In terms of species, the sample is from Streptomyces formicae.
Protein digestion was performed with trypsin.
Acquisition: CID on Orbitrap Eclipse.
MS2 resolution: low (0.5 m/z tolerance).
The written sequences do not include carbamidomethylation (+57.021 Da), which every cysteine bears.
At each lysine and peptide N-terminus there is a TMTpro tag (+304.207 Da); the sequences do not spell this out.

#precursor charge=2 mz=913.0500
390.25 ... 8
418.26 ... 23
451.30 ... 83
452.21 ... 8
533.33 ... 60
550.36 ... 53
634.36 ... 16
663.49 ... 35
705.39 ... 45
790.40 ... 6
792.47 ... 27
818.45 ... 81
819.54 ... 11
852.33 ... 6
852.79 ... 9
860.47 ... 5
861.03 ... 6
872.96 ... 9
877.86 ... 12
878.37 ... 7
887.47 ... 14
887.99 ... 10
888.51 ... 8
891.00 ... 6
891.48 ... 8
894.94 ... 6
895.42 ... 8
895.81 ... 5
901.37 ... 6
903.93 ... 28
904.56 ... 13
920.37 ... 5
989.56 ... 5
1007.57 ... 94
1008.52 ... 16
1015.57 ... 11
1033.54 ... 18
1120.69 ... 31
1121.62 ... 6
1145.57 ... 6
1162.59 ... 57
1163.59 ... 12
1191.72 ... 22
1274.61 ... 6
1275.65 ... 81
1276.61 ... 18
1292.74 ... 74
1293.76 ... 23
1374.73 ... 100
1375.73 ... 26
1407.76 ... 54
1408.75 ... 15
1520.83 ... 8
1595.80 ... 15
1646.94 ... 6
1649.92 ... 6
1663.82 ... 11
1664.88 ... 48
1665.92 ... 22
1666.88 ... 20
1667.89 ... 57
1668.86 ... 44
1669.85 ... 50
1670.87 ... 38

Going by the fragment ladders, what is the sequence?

At charge 2+, a precursor m/z of 913.0500 gives a neutral mass of 1824.085 Da.

Start at 19.018 (water plus a proton) and follow the y series from the C-terminus:
y1 451.30: +432.28 = K(+304.21)
y2 550.36: +99.06 = V
y3 663.49: +113.13 = L/I
y4 792.47: +128.98 = E
y6 1007.57: +215.10 = a mass that would fit N + T, or Q + S
y7 1120.69: +113.12 = L/I
y8 1191.72: +71.03 = A
y9 1292.74: +101.02 = T
y10 1407.76: +115.02 = D
From the last y ion to the whole peptide (MH+): 417.33 = L/I with the terminal +304.21

b series, N-terminal end first, starting from the mass of a proton (1.007):
b1 418.26: +417.25 = L/I with the terminal +304.21
b2 533.33: +115.07 = D
b3 634.36: +101.03 = T
b4 705.39: +71.03 = A
b5 818.45: +113.06 = L/I
b7 1033.54: +215.09 = a mass that would fit N + T, or Q + S
b8 1162.59: +129.05 = E
b9 1275.65: +113.06 = L/I
b10 1374.73: +99.08 = V
Whole peptide (MH+, less water) minus the last b ion: 432.35 = K(+304.21)

Combined: LDTAL<215.09>ELVK. These steps give only the mass of each gap. Read L as L or I.

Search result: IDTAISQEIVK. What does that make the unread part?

215.09 = SQ (calculated 215.091)
Total: 1824.085 Da calculated, 1824.085 Da from the precursor.

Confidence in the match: firm, 99%
Matched peaks:
451.30: y1
550.36: y2
663.49: y3
792.47: y4
1007.57: y6
1120.69: y7
1191.72: y8
1292.74: y9
1407.76: y10
418.26: b1
533.33: b2
634.36: b3
705.39: b4
818.45: b5
1033.54: b7
1162.59: b8
1275.65: b9
1374.73: b10
989.56: y6-18
1274.61: y9-18
887.47: b6-18
1015.57: b7-18
1145.57: b8-17
390.25: a1
790.40: a5
903.93: precursor-18^2+
452.21: y1 M+1
819.54: b5 M+1
1008.52: y6 M+1
1121.62: y7 M+1
1163.59: b8 M+1
1276.61: b9 M+1
1293.76: y9 M+1
1375.73: b10 M+1
1408.75: y10 M+1